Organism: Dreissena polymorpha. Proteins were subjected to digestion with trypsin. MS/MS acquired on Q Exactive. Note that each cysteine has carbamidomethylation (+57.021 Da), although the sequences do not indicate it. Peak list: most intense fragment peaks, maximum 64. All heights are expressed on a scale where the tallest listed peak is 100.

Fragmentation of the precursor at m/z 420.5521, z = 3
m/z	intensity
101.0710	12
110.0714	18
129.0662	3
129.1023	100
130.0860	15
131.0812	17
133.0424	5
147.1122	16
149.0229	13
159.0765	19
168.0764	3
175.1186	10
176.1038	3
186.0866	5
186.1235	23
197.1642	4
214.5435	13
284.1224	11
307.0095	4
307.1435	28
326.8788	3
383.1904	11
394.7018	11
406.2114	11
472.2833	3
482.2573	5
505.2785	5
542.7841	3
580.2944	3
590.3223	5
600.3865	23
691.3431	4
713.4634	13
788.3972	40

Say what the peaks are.
y1 +K 147.1122 | y2 +C 307.1435 | y3 +V 406.2114 | y4 +V 505.2785 | y6 +GE 691.3431 | y7 +P 788.3972 | y7 2+ 394.7018 | b2 +TG 159.0765 | y1-H2O 129.1023 | y1-NH3 130.0860 | a2 131.0812 | int. PGE 284.1224 | int. PGEV 383.1904 | int. PGEVV 482.2573 | imm Q 101.0710 | imm C(cam) 133.0424

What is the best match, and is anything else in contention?
TGQGKPGEVVCK [99%]

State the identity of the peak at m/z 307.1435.
It is y2 at m/z 307.1435: the last 2 residues (CK), charge 1+.

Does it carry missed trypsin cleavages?
No.